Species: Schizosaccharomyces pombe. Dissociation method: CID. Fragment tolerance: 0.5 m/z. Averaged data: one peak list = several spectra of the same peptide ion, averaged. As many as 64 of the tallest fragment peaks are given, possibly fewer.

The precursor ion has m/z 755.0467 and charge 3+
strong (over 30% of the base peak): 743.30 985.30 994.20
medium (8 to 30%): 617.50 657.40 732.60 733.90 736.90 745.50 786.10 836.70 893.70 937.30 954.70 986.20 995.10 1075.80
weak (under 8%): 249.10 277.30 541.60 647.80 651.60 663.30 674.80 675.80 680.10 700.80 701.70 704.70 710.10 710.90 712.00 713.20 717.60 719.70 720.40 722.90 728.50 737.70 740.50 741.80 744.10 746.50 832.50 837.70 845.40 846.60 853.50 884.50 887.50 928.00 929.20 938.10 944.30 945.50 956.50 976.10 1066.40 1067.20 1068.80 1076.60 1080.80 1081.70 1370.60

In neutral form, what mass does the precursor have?
Result 2262.118 Da; calc: (m/z − 1.00728) × 3.

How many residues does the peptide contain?
The peptide is 19 residues long.

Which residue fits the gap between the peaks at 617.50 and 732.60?
The two peaks differ by 115.10; this matches aspartate (D), residue mass 115.03.

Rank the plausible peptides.
1. IYNSNTYNLVHVIDGFHTR (0.99)

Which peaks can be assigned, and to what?
617.50	y5
732.60	y6
845.40	y7
786.10	y13^2
836.70	y14^2
893.70	y15^2
937.30	y16^2
994.20	y17^2
1075.80	y18^2
277.30	b2
710.10	b12^2
249.10	a2
985.30	y17-H2O^2 or b17-H2O^2
846.60	y7 M+1

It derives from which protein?
Probable cytosolic Fe-S cluster assembly factor SPAC806.02c (SPAC806.02c, Q9UT57), residues 316 to 334.

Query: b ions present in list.
b2 and b12.